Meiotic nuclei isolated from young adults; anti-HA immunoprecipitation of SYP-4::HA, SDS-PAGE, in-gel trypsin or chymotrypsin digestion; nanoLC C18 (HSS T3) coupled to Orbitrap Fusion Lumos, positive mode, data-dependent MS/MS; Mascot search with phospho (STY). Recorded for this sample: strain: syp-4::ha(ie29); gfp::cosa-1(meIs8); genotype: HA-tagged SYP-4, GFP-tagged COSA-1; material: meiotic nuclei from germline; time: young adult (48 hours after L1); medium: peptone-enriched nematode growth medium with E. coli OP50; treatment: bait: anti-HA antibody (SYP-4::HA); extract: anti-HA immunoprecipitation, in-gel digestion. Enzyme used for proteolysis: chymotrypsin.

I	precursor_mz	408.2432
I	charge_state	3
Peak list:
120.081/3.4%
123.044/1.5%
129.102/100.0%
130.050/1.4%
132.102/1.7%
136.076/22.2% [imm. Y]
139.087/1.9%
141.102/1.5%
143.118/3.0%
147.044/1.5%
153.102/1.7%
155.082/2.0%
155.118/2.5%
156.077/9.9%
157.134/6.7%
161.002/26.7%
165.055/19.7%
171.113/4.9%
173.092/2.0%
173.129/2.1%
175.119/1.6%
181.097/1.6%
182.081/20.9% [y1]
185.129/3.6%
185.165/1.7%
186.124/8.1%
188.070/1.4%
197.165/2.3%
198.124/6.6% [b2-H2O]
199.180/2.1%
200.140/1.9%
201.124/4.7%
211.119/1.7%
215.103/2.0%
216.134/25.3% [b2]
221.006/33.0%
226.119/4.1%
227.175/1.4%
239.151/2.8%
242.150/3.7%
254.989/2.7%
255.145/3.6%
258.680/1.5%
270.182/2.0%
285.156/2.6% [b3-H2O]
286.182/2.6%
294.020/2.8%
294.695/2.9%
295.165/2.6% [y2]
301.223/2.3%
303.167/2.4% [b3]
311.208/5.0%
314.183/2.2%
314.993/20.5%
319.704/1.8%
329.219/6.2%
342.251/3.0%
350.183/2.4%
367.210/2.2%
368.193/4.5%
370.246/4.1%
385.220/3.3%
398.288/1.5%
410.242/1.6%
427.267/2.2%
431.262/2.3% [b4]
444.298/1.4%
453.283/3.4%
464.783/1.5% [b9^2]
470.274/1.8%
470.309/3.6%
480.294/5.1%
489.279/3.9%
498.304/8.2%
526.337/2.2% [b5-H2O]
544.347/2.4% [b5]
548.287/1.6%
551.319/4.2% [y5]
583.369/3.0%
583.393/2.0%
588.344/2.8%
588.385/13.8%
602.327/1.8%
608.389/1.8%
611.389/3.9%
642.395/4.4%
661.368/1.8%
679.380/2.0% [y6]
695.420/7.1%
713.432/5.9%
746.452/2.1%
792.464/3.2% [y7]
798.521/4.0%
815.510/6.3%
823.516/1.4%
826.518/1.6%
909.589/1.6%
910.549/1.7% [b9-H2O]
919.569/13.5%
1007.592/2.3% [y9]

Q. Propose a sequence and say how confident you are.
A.
  SKSKIQGKALY: firm

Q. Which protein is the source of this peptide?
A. Nucleolin homolog 1 (nucl-1, O45181), residues 606 to 616.